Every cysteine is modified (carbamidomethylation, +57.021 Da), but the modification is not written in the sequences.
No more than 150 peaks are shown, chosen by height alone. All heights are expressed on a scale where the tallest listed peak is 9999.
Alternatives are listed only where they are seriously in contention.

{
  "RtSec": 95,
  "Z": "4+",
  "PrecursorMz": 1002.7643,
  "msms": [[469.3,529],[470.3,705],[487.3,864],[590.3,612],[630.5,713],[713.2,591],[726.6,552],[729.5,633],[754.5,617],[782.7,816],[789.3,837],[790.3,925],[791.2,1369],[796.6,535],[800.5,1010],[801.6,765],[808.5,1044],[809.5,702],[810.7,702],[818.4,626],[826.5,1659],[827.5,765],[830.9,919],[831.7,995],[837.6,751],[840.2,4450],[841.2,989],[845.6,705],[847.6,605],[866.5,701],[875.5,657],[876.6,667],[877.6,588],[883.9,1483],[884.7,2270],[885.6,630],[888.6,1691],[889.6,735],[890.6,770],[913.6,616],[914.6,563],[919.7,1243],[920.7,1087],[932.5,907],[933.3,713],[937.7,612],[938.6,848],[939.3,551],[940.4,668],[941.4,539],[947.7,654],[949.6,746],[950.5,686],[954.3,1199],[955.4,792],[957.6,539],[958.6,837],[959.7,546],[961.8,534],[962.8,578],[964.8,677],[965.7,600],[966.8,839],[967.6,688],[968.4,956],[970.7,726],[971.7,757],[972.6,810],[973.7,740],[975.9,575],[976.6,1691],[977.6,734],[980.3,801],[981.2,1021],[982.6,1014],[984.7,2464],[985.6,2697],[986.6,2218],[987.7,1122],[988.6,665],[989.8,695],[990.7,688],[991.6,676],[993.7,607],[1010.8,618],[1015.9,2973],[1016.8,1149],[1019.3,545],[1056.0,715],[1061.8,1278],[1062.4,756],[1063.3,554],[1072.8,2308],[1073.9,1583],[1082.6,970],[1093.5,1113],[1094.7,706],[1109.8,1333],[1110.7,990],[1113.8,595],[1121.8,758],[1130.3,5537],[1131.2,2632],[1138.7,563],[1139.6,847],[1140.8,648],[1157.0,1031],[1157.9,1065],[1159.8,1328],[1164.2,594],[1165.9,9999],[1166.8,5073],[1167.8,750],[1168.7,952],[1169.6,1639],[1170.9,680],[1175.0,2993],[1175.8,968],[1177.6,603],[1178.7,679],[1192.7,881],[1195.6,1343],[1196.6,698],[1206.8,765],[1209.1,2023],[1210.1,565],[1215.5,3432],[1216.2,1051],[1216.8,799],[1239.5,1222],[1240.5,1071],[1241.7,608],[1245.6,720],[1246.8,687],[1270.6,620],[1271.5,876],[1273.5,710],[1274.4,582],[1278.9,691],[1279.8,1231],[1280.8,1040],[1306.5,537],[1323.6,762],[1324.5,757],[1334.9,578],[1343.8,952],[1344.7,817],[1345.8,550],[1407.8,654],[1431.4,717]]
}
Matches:
1. QAADTPEIQQLQQQVADNPQDAALATQLALQLHQVGR (90%)
Modifications: none
Molecular formula: C170H279N53O59
Share of listed intensity explained: 25%
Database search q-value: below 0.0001
Stretches of unproven order: Q1-T5, P6-E7, L11-Q12, P19-L30, Q31-R37
Fragment ions:
- 487.3: b(5)
- 713.2: b(7)
- 826.5: b(8)
- 827.5: b(8) 13C
- 837.6: y(7)
- 840.2: b(15)++
- 954.3: b(9)
- 955.4: b(9) 13C
- 1015.9: y(19)++
- 1061.8: y(29)+++
- 1072.8: y(20)++
- 1082.6: b(10)
- 1130.3: y(21)++
- 1165.9: y(22)++
- 1195.6: b(11) or b(22)++
- 1215.5: y(23)++
- 1323.6: b(12)
- 1324.5: b(12) 13C

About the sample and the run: The protease here was trypsin. The peptides were measured on LTQ Orbitrap Velos. Fragment m/z values are accurate only to about 0.5.